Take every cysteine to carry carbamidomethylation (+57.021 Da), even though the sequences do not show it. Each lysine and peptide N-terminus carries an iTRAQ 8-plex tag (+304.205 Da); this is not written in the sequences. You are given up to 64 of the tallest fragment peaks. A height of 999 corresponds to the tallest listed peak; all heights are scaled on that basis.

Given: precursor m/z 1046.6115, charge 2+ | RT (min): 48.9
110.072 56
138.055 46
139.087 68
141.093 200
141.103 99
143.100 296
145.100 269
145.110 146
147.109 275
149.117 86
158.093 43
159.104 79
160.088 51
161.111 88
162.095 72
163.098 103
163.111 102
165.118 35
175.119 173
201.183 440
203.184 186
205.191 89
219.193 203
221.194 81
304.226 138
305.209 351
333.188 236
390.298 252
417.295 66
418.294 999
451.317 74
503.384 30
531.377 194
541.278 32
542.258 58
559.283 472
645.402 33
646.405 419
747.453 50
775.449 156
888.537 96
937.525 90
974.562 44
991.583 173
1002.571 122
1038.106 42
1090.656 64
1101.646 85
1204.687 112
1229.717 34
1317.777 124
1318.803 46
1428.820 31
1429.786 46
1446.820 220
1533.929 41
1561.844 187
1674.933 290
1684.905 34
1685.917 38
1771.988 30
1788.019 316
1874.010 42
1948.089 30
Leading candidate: IIDELNVKPEGTR
How sure: 0.99
Modified residues: only the fixed ones; Chemical formula: C78[13C]14H158N24[15N]2O28; Precursor error: -3.1 ppm; Bond coverage: 10 of 12; Protein match: Collagen alpha-3(VI) chain (COL6A3, P12111); Residues: 862-874; Taxon: Homo sapiens; Observed mass: 2091.208 Da
Assigned peaks: 175.119 -> y(1)+, 333.188 -> y(3)+, 559.283 -> y(5)+, 991.583 -> y(6)+, 1090.656 -> y(7)+, 1204.687 -> y(8)+, 1317.777 -> y(9)+, 1446.820 -> y(10)+, 1561.844 -> y(11)+, 1674.933 -> y(12)+, 418.294 -> b(1)+, 531.377 -> b(2)+, 646.405 -> b(3)+, 775.449 -> b(4)+, 888.537 -> b(5)+, 1002.571 -> b(6)+, 1101.646 -> b(7)+, 1533.929 -> b(8)+, 158.093 -> y(1)-NH3+, 541.278 -> y(5)-H2O+, 542.258 -> y(5)-NH3+, 974.562 -> y(6)-NH3+, 1428.820 -> y(10)-H2O+, 1429.786 -> y(10)-NH3+, 390.298 -> a(1)+, 503.384 -> a(2)+, 747.453 -> a(4)+, 1038.106 -> p-NH3++

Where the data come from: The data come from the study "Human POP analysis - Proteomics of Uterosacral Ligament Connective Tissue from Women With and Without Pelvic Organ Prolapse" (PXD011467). Sampled organism(s): Homo sapiens. The sample: material: uterosacral ligament connective tissue. The peptides result from digestion with trypsin. Acquired on Q Exactive.